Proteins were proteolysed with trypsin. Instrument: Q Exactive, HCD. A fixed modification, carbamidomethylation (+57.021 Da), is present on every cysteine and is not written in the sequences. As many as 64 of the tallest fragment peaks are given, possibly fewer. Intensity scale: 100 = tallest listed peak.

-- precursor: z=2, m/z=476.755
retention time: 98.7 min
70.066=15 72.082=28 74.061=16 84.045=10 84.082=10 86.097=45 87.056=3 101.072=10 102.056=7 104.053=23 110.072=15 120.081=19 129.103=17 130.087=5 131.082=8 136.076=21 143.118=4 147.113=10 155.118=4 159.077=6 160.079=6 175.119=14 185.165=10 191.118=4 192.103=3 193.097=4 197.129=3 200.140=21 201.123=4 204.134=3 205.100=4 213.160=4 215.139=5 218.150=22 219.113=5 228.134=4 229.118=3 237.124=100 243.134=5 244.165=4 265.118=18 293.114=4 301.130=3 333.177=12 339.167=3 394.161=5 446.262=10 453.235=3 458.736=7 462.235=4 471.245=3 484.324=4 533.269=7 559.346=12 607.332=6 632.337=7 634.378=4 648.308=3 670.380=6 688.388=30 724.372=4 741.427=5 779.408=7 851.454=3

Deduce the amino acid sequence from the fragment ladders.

Since the precursor at m/z 476.755 has charge 2+, its neutral mass is 951.495 Da.

y series, read from the C-terminus, beginning at water plus a proton (19.018):
y1 147.113: +128.095 = K
y2 218.150: +71.037 = A
y3 333.177: +115.027 = D
y4 446.262: +113.085 = L/I
y5 559.346: +113.084 = L/I
y6 688.388: +129.042 = E
y7 851.454: +163.066 = Y
Difference between MH+ and the last y ion: 101.05 = T

With a proton (1.007) as the starting point, the b ladder from the N-terminus reads:
b2 265.118: +264.111 = a mass that would fit T + Y
b3 394.161: +129.043 = E

This spectrum was matched to TYEIIDAK, which has a computed mass of 951.491 Da. Telling L from I takes more than these masses.

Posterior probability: 0.99
Ion assignments: {"74.061": "a1", "84.045": "immonium E-H2O", "84.082": "immonium K-NH3", "86.097": "immonium L/I", "102.056": "immonium E", "129.103": "y1-H2O", "130.087": "y1-NH3", "136.076": "immonium Y", "147.113": "y1", "200.140": "y2-H2O", "201.123": "y2-NH3", "215.139": "internal-EI-CO", "218.150": "y2", "229.118": "internal-ID", "237.124": "a2", "243.134": "internal-EI", "265.118": "b2", "293.114": "internal-YE", "333.177": "y3", "394.161": "b3", "446.262": "y4", "471.245": "internal-EIID", "559.346": "y5", "670.380": "y6-H2O", "688.388": "y6", "851.454": "y7"}